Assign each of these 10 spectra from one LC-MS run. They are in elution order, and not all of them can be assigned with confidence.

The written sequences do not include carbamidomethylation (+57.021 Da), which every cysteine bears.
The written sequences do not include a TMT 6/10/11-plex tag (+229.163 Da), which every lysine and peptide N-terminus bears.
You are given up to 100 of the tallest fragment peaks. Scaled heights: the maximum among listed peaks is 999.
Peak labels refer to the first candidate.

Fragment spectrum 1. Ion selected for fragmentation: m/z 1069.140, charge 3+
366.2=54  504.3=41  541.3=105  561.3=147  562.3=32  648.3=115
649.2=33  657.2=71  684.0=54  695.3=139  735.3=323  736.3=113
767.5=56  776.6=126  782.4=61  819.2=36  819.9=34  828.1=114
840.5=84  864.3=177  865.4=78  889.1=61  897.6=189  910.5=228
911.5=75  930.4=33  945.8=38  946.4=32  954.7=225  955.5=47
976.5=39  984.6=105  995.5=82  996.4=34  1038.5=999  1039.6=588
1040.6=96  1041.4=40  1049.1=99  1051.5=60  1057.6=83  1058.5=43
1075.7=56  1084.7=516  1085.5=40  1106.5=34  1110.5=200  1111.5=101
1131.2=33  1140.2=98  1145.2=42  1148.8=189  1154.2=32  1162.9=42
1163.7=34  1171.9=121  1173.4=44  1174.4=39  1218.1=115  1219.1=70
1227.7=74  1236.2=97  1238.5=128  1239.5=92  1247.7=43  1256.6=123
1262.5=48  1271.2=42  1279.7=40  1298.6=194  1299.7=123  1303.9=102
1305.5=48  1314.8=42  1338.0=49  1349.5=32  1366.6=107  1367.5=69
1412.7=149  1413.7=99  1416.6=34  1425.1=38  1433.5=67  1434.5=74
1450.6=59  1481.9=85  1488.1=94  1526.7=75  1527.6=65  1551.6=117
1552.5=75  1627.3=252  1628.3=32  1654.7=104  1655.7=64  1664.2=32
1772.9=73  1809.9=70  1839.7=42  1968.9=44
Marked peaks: 561.3 [y6+] | 562.3 [y6+ isotope] | 648.3 [y7+] | 649.2 [y7+ isotope] | 684.0 [y13++] | 695.3 [b4+] | 735.3 [y8+] | 736.3 [y8+ isotope] | 776.6 [y15++] | 782.4 [b5+] | 828.1 [b12++] | 840.5 [y16++] | 864.3 [y9+] | 865.4 [y9+ isotope] | 897.6 [y17++] | 910.5 [b6+] | 954.7 [y18++] | 984.6 [b15++] | 995.5 [y10+] | 996.4 [y10+ isotope] | 1038.5 [b7+] | 1039.6 [b7+ isotope] | 1084.7 [y20++] | 1110.5 [y11+] | 1111.5 [y11+ isotope] | 1148.8 [y21++] | 1171.9 [b18++] | 1236.2 [b19++] | 1238.5 [y12+] | 1239.5 [y12+ isotope] | 1279.7 [b20++] | 1298.6 [b9+] | 1299.7 [b9+ isotope] | 1349.5 [y13-NH3+] | 1366.6 [y13+] | 1367.5 [y13+ isotope] | 1412.7 [b10+] | 1413.7 [b10+ isotope] | 1488.1 [b25++] | 1526.7 [b11+] | 1527.6 [b11+ isotope] | 1551.6 [y15+] | 1552.5 [y15+ isotope] | 1654.7 [b12+] | 1655.7 [b12+ isotope] | 1839.7 [b14+]
Rank 1: QSSYSQQPYNNQGQQQN[Deamidated]MESSGSQGGR
Confidence: high, 85%
Also possible: QSSYSQQPYNNQGQQQ[Deamidated]NMESSGSQGGR (very low, 10%)

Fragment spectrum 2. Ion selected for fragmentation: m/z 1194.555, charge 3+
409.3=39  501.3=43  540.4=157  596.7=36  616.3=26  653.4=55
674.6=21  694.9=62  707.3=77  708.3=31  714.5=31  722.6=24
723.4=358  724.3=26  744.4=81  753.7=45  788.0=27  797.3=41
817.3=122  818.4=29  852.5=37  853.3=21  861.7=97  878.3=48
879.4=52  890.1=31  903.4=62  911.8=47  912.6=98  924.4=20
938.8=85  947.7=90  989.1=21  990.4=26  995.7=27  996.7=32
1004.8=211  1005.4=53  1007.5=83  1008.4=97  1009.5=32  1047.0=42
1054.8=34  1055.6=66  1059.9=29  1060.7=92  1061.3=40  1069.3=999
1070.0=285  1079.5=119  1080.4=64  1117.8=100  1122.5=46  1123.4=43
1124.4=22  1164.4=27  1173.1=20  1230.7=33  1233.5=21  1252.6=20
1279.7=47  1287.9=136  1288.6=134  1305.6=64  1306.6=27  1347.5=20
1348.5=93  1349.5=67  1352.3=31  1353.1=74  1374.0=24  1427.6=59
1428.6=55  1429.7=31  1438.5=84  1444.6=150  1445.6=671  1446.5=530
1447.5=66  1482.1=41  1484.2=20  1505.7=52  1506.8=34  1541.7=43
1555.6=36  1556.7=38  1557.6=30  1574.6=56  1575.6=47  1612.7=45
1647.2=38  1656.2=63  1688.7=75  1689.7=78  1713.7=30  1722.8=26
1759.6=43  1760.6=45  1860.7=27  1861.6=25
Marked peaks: 501.3 [b2+] | 540.4 [b7++] | 707.3 [y6+] | 708.3 [y6+ isotope] | 723.4 [y13++] | 744.4 [b11-H2O++] | 817.3 [b5+] | 818.4 [b5+ isotope] | 861.7 [b13++] | 878.3 [y8+] | 938.8 [b15-H2O++ or b15-NH3++] | 947.7 [b15++] | 1004.8 [b16++] | 1007.5 [y9+] | 1069.3 [b17++] | 1079.5 [b7+] | 1080.4 [b7+ isotope] | 1117.8 [b18++] | 1122.5 [y10+] | 1230.7 [b20++] | 1233.5 [y11-H2O+] | 1287.9 [b21++] | 1305.6 [b9+] | 1306.6 [b9+ isotope] | 1348.5 [y12+] | 1349.5 [y12+ isotope] | 1427.6 [y13-H2O+] | 1438.5 [b24++] | 1445.6 [y13+] | 1446.5 [y13+ isotope] | 1505.7 [b11+] | 1506.8 [b11+ isotope] | 1556.7 [y14-H2O+] | 1574.6 [y14+] | 1575.6 [y14+ isotope] | 1688.7 [y15+] | 1689.7 [y15+ isotope] | 1860.7 [y17+] | 1861.6 [y17+ isotope]
Rank 1: RDNSDFDLLTVSETANEPPQ[Deamidated]DEGNSFNSPR
Confidence: low, 45%
Also possible: RDNSDFDLLTVSETANEPPQDEGN[Deamidated]SFNSPR (low, 45%); RDNSDFDLLTVSETANEPPQDEGNSFN[Deamidated]SPR (very low, 5%)

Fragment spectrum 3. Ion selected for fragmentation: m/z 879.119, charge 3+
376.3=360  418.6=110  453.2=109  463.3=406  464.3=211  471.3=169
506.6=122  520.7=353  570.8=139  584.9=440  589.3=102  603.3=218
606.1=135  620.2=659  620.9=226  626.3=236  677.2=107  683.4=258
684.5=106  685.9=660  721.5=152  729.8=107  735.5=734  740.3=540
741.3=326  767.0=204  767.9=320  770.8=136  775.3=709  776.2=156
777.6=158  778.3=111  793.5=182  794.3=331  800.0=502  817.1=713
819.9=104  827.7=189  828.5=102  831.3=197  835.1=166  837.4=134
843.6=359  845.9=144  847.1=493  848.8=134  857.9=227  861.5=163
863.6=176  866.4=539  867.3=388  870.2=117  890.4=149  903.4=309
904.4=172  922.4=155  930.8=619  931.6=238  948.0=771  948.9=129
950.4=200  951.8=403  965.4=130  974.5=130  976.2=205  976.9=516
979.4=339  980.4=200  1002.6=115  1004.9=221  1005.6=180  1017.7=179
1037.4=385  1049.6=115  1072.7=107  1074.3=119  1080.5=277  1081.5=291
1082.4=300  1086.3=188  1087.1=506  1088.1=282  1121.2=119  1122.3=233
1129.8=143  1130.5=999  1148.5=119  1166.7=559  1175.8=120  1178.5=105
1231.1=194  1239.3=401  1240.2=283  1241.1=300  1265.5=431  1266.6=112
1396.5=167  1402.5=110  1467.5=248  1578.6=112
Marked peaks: 376.3 [y1+] | 463.3 [y2+] | 626.3 [y3+] | 683.4 [y4+] | 684.5 [y4+ isotope] | 729.8 [y12++] | 740.3 [y5+] | 741.3 [y5+ isotope] | 775.3 [b5-H2O+] | 776.2 [b5-H2O+ isotope] | 778.3 [y13++] | 817.1 [b14++] | 866.4 [b15++] | 903.4 [y6+] | 904.4 [y6+ isotope] | 948.0 [b16++] | 976.9 [b17++] | 979.4 [b7+] | 980.4 [b7+ isotope] | 1002.6 [y7+] | 1004.9 [b18++] | 1080.5 [b8+] | 1121.2 [b20-H2O++]
Rank 1: SGCQMSVTPQ[Deamidated]GGIVVYGGYSK isolated at M+1
Confidence: low, 55%
Also possible: SGCQ[Deamidated]MSVTPQGGIVVYGGYSK isolated at M+1 (very low, 35%)

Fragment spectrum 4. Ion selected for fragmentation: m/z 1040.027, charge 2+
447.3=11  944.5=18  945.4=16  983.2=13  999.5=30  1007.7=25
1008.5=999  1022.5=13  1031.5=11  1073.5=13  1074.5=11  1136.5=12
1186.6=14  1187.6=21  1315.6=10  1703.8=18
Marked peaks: 447.3 [y2+] | 944.5 [y7+] | 1073.5 [y8+] | 1074.5 [y8+ isotope] | 1186.6 [y9+] | 1315.6 [y10+] | 1703.8 [b14+]
Rank 1: M[Oxidation]SGGWELELN[Ammonia-loss]GTEAK
Confidence: very low, 35%
Also possible: anything else (moderate, 65%)

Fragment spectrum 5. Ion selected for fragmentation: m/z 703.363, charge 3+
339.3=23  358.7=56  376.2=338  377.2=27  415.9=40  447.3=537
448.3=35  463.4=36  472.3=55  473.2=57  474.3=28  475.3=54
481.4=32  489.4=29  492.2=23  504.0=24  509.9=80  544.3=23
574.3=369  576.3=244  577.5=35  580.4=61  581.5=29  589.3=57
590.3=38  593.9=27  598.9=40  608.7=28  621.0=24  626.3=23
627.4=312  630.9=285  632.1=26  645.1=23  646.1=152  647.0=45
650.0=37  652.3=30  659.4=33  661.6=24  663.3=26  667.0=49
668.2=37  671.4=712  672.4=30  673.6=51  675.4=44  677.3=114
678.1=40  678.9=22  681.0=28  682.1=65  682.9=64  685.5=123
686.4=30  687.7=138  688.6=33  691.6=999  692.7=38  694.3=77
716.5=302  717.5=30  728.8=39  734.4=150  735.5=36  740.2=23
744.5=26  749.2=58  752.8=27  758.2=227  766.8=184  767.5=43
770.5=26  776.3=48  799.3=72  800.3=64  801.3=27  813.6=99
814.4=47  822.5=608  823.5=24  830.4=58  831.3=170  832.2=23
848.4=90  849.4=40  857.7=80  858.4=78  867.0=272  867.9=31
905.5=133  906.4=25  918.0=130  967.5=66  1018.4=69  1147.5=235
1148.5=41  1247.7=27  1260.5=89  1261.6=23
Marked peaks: 376.2 [y1+] | 377.2 [y1+ isotope] | 447.3 [y2+] | 509.9 [b7++] | 574.3 [b8++] | 576.3 [y3+] | 577.5 [y3+ isotope] | 630.9 [b9++] | 659.4 [y4-H2O+] | 677.3 [y4+] | 687.7 [b10++] | 716.5 [b11++] | 734.4 [y5+] | 735.5 [y5+ isotope] | 766.8 [b12++] | 776.3 [b5+] | 822.5 [b13-H2O++] | 830.4 [y6-H2O+] | 831.3 [b13++ or y6-NH3+] | 848.4 [y6+] | 849.4 [y6+ isotope] | 867.0 [b14++] | 905.5 [b6+] | 906.4 [b6+ isotope] | 1018.4 [b7+] | 1147.5 [b8+] | 1148.5 [b8+ isotope] | 1260.5 [b9+] | 1261.6 [b9+ isotope]
Rank 1: MS[Formyl]GGWELELNGTEAK
Confidence: high, 85%
Also possible: anything else (very low, 15%)

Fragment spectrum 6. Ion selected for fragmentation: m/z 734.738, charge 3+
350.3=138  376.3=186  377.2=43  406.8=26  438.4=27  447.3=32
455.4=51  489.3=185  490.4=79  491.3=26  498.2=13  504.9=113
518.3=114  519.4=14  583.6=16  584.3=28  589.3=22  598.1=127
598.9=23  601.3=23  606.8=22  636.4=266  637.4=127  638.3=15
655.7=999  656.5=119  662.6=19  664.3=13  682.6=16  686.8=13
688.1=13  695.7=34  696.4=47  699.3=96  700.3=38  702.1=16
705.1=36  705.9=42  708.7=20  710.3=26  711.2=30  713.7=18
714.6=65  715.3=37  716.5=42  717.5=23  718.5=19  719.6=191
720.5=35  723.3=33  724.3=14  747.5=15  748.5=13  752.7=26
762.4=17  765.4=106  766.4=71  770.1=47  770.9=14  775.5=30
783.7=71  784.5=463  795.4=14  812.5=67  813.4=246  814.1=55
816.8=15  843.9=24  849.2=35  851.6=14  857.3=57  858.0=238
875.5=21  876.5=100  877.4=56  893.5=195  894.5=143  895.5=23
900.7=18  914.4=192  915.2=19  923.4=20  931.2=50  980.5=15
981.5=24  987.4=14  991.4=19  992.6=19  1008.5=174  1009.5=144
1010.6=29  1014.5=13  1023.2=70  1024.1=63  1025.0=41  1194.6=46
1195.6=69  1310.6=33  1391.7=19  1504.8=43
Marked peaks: 350.3 [b4++] | 376.3 [y1+] | 377.2 [y1+ isotope] | 406.8 [b5++] | 447.3 [y5++] | 489.3 [y2+] | 490.4 [y2+ isotope] | 504.9 [b7++ or y6++] | 584.3 [b3+] | 598.1 [y7++ or b8++] | 636.4 [y3+] | 637.4 [y3+ isotope] | 655.7 [b9++] | 699.3 [b4+] | 700.3 [b4+ isotope] | 719.6 [b10++] | 765.4 [y4+] | 812.5 [b5+] | 857.3 [b12++] | 875.5 [y5-H2O+] | 876.5 [y5-NH3+] | 877.4 [y5-NH3+ isotope] | 893.5 [y5+] | 894.5 [y5+ isotope] | 914.4 [b13++] | 1008.5 [y6+ or b7+]
Rank 1: RTD[Dehydrated]DIPVWDQEFLK
Confidence: very low, 35%
Also possible: RTDD[Dehydrated]IPVWDQEFLK (very low, 30%); RT[Dehydrated]DDIPVWDQEFLK (very low, 25%)

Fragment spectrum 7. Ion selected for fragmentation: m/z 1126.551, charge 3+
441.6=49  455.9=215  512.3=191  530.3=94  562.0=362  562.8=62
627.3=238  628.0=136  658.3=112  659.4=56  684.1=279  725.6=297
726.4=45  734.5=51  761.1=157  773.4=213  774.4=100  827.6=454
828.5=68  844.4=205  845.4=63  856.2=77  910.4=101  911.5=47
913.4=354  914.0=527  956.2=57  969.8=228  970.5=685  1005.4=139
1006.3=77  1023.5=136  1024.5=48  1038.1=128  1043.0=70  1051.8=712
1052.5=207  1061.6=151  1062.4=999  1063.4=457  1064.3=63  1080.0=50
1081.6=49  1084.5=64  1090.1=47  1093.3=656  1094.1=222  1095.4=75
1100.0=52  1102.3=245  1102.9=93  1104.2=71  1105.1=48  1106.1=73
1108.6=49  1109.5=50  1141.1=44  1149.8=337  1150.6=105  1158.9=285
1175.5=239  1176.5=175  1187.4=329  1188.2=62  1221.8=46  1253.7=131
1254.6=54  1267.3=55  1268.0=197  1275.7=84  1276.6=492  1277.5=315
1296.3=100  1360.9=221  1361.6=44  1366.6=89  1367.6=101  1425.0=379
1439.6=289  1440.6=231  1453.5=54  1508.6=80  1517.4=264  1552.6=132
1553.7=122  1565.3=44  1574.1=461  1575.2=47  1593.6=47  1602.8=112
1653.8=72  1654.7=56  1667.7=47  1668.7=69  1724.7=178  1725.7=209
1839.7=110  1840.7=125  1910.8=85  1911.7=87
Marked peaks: 455.9 [b7++] | 512.3 [b8++ or y5-H2O+] | 530.3 [y5+] | 562.0 [b9++] | 627.3 [b10++] | 658.3 [b5+] | 684.1 [b11++] | 734.5 [b12++] | 773.4 [b6+] | 774.4 [b6+ isotope] | 827.6 [b14++] | 856.2 [b15++] | 910.4 [b7+] | 911.5 [b7+ isotope] | 913.4 [b16++] | 956.2 [y18++] | 970.5 [b17++] | 1005.4 [y9+] | 1023.5 [b8+] | 1024.5 [b8+ isotope] | 1051.8 [b18++] | 1062.4 [y10+] | 1063.4 [y10+ isotope] | 1093.3 [b19-H2O++] | 1102.3 [b19++] | 1149.8 [b20-H2O++] | 1158.9 [b20++] | 1175.5 [y11+] | 1176.5 [y11+ isotope] | 1187.4 [b21++] | 1253.7 [b10+] | 1254.6 [b10+ isotope] | 1267.3 [b22++] | 1276.6 [y12+] | 1277.5 [y12+ isotope] | 1360.9 [y25++] | 1366.6 [b11+] | 1425.0 [b25++] | 1439.6 [y13+] | 1440.6 [y13+ isotope] | 1508.6 [b27-NH3++ or b27-H2O++] | 1517.4 [b27++] | 1552.6 [y14+] | 1553.7 [y14+ isotope] | 1574.1 [b28++] | 1653.8 [b14+] | 1654.7 [b14+ isotope] | 1667.7 [y15+] | 1724.7 [y16+] | 1725.7 [y16+ isotope] | 1839.7 [y17+] | 1840.7 [y17+ isotope] | 1910.8 [y18+] | 1911.7 [y18+ isotope]
Rank 1: VASGNDHLVMLTADGDLYTLGCGEQ[Deamidated]GQLGR
Confidence: high, 90%
Also possible: VASGNDHLVMLTADGDLYTLGCGEQGQ[Deamidated]LGR (very low, 5%)

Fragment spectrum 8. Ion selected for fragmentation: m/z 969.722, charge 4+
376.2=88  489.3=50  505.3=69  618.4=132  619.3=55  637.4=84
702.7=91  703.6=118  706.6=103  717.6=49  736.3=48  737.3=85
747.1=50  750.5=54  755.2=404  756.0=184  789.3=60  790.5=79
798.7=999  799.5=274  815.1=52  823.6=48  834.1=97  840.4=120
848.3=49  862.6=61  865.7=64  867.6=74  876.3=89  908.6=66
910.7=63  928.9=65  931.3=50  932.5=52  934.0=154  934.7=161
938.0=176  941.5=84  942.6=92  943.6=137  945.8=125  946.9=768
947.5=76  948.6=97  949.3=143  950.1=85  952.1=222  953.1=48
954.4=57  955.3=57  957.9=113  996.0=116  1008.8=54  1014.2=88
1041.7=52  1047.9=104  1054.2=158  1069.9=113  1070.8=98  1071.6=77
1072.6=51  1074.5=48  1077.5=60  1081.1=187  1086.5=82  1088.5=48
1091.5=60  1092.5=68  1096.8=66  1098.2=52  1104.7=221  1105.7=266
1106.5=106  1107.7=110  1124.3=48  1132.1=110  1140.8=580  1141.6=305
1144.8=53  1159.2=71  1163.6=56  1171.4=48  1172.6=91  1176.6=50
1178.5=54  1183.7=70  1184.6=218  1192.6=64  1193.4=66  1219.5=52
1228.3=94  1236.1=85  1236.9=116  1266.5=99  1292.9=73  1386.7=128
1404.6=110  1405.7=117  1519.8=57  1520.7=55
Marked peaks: 376.2 [y1+] | 489.3 [y2+] | 618.4 [y3+] | 619.3 [y3+ isotope] | 706.6 [y11++] | 717.6 [y4+] | 755.2 [y12++] | 798.7 [y13++] | 834.1 [y14++] | 840.4 [b5+] | 932.5 [y6+] | 941.5 [b6+] | 996.0 [b16++] | 1014.2 [y18++] | 1069.9 [b17++] | 1086.5 [b7-H2O+ or y8-H2O+] | 1104.7 [y8+] | 1140.8 [b19++] | 1236.1 [y22++] | 1404.6 [b10+] | 1405.7 [b10+ isotope]
Rank 1: CFGFVTYSNVEEADAAM[Oxidation]AASPHAVDGNTVELK isolated at M+1
Confidence: low, 45%
Also possible: CFGFVTYSN[Deamidated]VEEADAAM[Oxidation]AASPHAVDGNTVELK (very low, 30%); anything else (very low, 25%)

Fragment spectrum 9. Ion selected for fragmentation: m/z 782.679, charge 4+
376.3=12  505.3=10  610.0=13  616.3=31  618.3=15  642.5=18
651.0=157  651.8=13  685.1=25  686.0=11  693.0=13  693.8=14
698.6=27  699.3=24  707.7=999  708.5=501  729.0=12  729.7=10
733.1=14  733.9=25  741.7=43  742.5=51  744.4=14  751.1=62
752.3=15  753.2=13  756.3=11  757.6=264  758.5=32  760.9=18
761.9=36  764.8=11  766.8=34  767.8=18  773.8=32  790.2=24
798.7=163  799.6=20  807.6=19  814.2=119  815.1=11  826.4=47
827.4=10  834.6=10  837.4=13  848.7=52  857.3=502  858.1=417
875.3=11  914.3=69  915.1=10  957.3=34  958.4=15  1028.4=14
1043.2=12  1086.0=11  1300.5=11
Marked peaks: 616.3 [b3+] | 651.0 [b9++] | 699.3 [y4-H2O+] | 707.7 [y10++ or b10++] | 741.7 [b11-H2O++] | 751.1 [b11++] | 757.6 [y11++] | 798.7 [b12-H2O++] | 814.2 [y12++] | 826.4 [b5+] | 827.4 [b5+ isotope] | 857.3 [b13++ or y13++] | 914.3 [y14++] | 957.3 [b6+] | 958.4 [b6+ isotope]
Rank 1: EQEPIMDNNISLVPFERPAVIEK isolated at M+1
Confidence: very high, 99%

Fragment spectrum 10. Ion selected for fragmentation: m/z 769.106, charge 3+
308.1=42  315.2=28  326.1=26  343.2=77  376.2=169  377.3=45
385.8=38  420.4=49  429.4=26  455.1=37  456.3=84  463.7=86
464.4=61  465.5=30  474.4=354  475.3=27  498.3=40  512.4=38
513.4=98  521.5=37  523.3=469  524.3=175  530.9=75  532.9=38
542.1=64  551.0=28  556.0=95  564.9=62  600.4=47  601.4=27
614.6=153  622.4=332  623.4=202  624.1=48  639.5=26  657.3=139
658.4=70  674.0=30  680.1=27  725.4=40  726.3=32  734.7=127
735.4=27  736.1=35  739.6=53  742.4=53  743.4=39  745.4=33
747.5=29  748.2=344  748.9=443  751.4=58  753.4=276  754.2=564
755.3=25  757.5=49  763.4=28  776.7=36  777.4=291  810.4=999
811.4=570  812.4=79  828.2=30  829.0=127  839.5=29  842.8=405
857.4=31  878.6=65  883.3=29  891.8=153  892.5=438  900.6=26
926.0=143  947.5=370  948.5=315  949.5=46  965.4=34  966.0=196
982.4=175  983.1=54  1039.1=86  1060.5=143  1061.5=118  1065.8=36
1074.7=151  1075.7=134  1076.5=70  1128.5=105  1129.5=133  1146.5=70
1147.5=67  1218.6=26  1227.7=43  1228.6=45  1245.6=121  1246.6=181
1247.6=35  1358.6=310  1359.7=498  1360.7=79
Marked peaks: 315.2 [a1+] | 343.2 [b1+] | 376.2 [y1+] | 456.3 [b2+] | 474.4 [y6++] | 513.4 [b3+] | 523.3 [y2+] | 524.3 [y2+ isotope] | 600.4 [b4+] | 622.4 [y3+] | 657.3 [b5+] | 658.4 [b5+ isotope] | 735.4 [y4-H2O+] | 748.9 [b13++] | 753.4 [y4+] | 777.4 [b14++] | 810.4 [y5+] | 811.4 [y5+ isotope] | 839.5 [b7-H2O+] | 842.8 [b15++] | 857.4 [b7+] | 891.8 [b16++] | 947.5 [y6+] | 982.4 [y17++] | 1060.5 [y7+] | 1061.5 [y7+ isotope] | 1128.5 [b10-H2O+] | 1146.5 [b10+] | 1227.7 [b11-H2O+] | 1245.6 [b11+] | 1246.6 [y9+] | 1247.6 [y9+ isotope] | 1358.6 [b12+]
Rank 1: ILGSGISSS[Formyl]SVLHGMVFK
Confidence: low, 40%
Also possible: ILGSGISS[Formyl]SSVLHGMVFK (low, 40%); ILGSGISSSS[Formyl]VLHGMVFK (very low, 5%)

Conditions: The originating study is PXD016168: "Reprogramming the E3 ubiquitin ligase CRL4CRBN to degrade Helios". organism=Homo sapiens. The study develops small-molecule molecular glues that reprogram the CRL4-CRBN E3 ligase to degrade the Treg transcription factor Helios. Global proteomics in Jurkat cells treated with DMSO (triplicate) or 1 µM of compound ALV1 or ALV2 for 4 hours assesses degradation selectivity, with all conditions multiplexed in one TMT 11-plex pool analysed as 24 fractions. The sample: run type: fraction series; strain: Jurkat; material: cells; health: T-cell acute lymphoblastic leukemia cell line; time: 4 hours; tmt channels: vehicle (DMSO) x3, ALV1 1 µM, ALV2 1 µM; fraction: 6. The protease used was trypsin. How were the spectra acquired? On Orbitrap Fusion Lumos, using CID. Low-resolution MS/MS; allow 0.5 m/z on fragment masses.